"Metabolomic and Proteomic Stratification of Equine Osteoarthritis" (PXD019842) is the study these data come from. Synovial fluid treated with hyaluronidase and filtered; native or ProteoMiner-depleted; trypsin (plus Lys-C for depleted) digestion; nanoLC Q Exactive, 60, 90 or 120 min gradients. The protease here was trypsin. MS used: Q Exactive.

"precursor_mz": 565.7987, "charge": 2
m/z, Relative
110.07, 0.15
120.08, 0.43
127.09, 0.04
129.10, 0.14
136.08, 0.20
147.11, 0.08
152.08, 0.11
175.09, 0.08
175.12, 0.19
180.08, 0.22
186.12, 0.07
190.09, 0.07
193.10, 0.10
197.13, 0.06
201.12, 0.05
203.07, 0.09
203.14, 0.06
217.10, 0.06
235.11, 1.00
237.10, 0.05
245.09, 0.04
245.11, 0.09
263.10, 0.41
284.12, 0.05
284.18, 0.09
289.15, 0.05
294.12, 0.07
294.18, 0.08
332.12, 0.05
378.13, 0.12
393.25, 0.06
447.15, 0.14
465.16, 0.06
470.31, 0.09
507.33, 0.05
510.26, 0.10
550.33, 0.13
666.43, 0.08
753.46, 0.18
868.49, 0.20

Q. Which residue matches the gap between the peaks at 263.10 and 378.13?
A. Peak-to-peak difference 115.03; matches aspartate (D), residue mass 115.03.

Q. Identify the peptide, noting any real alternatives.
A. DFDSVPPVVR (0.99)

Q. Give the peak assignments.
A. 175.12 y1 | 470.31 y4 | 284.18 y5++ | 666.43 y6 | 753.46 y7 | 868.49 y8 | 263.10 b2 | 378.13 b3 | 465.16 b4 | 550.33 y5-NH3 | 245.09 b2-H2O | 447.15 b4-H2O | 235.11 a2 | 197.13 int(VP) | 203.07 int(DS) | 294.18 int(VPP) | 393.25 int(VPPV) | 120.08 Imm-F

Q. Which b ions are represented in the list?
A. b2, b3 and b4.

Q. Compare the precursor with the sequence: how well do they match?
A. Error +5.4 ppm vs. calculated m/z 565.7957.